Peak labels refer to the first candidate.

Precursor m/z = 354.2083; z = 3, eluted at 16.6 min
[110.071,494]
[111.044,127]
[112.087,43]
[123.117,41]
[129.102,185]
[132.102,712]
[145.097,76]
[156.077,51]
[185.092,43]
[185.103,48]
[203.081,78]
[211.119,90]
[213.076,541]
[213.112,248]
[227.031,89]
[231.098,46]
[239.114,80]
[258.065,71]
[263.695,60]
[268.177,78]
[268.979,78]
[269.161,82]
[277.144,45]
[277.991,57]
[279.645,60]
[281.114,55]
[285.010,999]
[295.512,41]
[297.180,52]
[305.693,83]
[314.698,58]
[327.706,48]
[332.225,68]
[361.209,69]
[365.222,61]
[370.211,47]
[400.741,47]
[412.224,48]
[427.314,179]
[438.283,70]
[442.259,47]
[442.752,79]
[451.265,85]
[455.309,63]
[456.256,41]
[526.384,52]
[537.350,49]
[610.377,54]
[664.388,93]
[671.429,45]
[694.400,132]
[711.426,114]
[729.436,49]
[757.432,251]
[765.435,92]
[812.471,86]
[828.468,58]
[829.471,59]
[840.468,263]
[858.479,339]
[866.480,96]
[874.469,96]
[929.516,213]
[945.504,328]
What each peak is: 112.09 Imm-R-NH3, 132.10 y1, 268.18 b2-NH3, 305.69 b5-H2O²⁺, 314.70 b5²⁺, 370.21 b6-H2O²⁺, 456.26 b8-H2O²⁺, 610.38 b5-H2O, 729.44 a6, 757.43 b6, 840.47 b7-H2O, 858.48 b7, 929.52 b8
Assignment: KRKNTETAL (98%)
Molecular formula: C44H81N15O15 | Calculated mass: 1059.6037 Da | Error: -0.6 ppm | Intensity explained: 27% | Cleavages seen: 4 of 8 | Species: Homo sapiens | Observed mass: 1059.603 Da

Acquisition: Organism(s): Homo sapiens. The sample: material: lung tumor tissue; clinical group: non-small cell lung carcinoma; extract: MHC class I immunoprecipitation (W6/32), eluted peptides. These peptides were analyzed without prior protease digestion. Spectra were acquired on orbitrap.